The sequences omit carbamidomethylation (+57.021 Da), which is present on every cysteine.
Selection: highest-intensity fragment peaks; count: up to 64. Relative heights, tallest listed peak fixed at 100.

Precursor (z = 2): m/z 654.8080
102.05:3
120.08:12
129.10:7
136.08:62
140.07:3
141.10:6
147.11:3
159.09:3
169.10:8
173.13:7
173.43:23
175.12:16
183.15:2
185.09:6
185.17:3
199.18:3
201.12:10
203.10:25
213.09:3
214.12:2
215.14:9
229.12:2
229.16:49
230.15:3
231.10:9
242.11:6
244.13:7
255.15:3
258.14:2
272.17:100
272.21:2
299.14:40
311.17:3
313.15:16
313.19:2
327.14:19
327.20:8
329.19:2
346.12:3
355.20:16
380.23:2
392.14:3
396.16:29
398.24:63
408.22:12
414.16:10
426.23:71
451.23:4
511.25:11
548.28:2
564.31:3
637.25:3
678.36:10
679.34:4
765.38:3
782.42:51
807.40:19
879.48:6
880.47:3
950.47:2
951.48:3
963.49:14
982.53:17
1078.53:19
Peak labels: Imm-E at 102.05, Imm-F at 120.08, y1 at 175.12, a2 at 203.10, b2-H2O at 213.09, b2 at 231.10, b3 at 346.12, y3 at 451.23, y4 at 564.31, y5 at 678.36, y6 at 807.40, y8 at 963.49, y9 at 1078.53
Match: TEDGVENLFER, probability 99%
Elemental formula: C55H85N15O22
Calculated mass: 1307.5994 Da
Cleavages seen: 7 of 10
Protein match: Methylenetetrahydrofolate reductase (NADH) 1 (MTHFR1, Q9SE60)
Precursor neutral mass: 1307.601 Da
Residues whose order the peaks leave open: T1-E2, G4-V5, F9-E10

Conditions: The sample comes from Arabidopsis thaliana. Sample details: strain: T87 cell line; material: cultured cells; genotype: stably expressing 3xFLAG-10xHis-NRPE1 and GFP; extract: anti-FLAG affinity purified Pol V complex; medium: JPL3 medium. Protease used: trypsin. Which instrument and fragmentation? Q Exactive and HCD.